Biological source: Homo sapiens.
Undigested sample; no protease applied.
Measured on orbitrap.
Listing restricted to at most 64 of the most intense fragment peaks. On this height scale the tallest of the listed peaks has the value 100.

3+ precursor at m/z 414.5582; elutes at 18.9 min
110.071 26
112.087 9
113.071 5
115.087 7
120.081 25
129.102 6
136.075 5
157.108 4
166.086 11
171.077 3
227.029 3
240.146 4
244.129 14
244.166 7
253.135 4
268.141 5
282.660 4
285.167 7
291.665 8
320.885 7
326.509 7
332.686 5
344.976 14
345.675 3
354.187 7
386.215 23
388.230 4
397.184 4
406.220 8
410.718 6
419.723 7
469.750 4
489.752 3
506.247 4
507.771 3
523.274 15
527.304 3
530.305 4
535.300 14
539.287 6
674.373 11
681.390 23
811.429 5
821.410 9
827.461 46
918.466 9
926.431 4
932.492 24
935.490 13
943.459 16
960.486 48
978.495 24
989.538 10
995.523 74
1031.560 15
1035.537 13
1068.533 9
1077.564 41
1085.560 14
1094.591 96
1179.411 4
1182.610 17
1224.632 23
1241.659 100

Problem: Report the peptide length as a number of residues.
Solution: Residue count: 9.

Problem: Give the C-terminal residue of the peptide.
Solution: Phenylalanine (F).

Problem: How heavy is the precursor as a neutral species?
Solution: It is 1240.653 Da, since (m/z − 1.00728) × 3 gives that value.

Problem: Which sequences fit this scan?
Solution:
1. RQEHRNRVF (99%)

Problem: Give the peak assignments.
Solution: 110.071 H immonium, 112.087 R-NH3 immonium, 120.081 F immonium, 166.086 y1, 268.141 b2-NH3, 285.167 b2, 345.675 b5-NH3++, 354.187 b5++, 386.215 a3, 397.184 b3-NH3, 406.220 y6-NH3++, 535.300 y4, 674.373 y5-NH3, 811.429 y6-NH3, 821.410 b6, 960.486 b7-NH3, 1068.533 y8-NH3, 1085.560 y8, 1241.659 parent

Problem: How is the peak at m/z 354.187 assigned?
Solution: It is b5++ at m/z 354.187: the first 5 residues (RQEHR), charge 2+.